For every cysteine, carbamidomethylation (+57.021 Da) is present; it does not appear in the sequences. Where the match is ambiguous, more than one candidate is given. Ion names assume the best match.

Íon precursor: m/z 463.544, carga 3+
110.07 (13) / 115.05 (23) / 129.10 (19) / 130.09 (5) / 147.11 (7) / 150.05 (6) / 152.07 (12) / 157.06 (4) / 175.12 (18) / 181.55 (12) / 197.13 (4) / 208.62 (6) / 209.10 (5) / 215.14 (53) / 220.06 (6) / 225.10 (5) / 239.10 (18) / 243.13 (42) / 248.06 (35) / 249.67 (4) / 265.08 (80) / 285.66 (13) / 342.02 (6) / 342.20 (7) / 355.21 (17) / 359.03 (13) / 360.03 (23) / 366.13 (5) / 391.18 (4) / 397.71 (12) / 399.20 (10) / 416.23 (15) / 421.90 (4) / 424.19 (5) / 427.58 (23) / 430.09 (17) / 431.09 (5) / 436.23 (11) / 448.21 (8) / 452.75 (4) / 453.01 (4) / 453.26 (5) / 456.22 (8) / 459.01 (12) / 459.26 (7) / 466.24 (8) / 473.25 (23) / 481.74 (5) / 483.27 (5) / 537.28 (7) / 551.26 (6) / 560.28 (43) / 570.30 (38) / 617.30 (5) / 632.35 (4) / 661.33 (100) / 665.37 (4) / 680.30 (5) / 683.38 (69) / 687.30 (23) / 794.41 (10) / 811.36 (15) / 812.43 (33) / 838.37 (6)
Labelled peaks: 175.12 y(1); 436.23 y(4); 551.26 y(5); 680.30 y(6); 481.74 y(9)^2+; 838.37 b(8); 110.07 immonium H
Rank 1: SDSHGPKEDGGFR, 0.90
Mods: none
Chemical formula: C57H85N19O22
Monoisotopic mass: 1387.6117 Da
Share of listed intensity explained: 6%
Cleavages seen: 5 of 12
Residues whose order the peaks leave open: S1-H4, G5-K7, G10-F12
Another precursor seems to contribute: IEISQHAK [z=2] - 147.11 y(1); 243.13 b(2); 355.21 y(3); 483.27 y(4); 570.30 y(5); 683.38 y(6); 812.43 y(7)

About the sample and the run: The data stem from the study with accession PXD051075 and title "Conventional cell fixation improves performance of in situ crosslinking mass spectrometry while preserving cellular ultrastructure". Species in the dataset: Escherichia coli and Homo sapiens. Sample details: strain: A549; material: cells; treatment: no fixation; dose: 1 mM labeling reagent; time: 30 min labeling; medium: Ham's F-12K with 10% FBS. The protease used was trypsin. The measurements used Orbitrap Eclipse as the mass spectrometer and HCD for fragmentation.